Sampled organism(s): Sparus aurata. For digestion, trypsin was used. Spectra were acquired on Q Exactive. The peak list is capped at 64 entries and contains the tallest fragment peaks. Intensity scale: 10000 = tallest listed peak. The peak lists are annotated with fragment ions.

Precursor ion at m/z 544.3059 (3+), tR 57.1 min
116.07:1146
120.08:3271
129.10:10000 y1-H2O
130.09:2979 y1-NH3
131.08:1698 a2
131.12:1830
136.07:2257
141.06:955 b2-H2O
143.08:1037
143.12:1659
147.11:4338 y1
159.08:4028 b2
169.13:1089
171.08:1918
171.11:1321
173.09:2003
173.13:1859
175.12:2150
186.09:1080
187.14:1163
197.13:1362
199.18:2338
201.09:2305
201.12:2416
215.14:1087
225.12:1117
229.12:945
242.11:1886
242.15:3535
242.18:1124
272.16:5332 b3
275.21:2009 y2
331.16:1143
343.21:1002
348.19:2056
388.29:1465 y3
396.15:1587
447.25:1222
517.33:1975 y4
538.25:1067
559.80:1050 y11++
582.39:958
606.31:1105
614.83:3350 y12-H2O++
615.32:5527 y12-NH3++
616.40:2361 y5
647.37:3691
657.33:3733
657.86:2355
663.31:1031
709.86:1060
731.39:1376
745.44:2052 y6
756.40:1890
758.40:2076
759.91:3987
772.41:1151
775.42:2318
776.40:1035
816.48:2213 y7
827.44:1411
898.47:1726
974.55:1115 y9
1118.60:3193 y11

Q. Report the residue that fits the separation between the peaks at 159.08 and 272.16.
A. Observed difference: 113.08. Matching residue: leucine or isoleucine (L/I). Residue mass: 113.08.

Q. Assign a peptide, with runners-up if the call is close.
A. TGLIQGSGTAEVELKK (99%)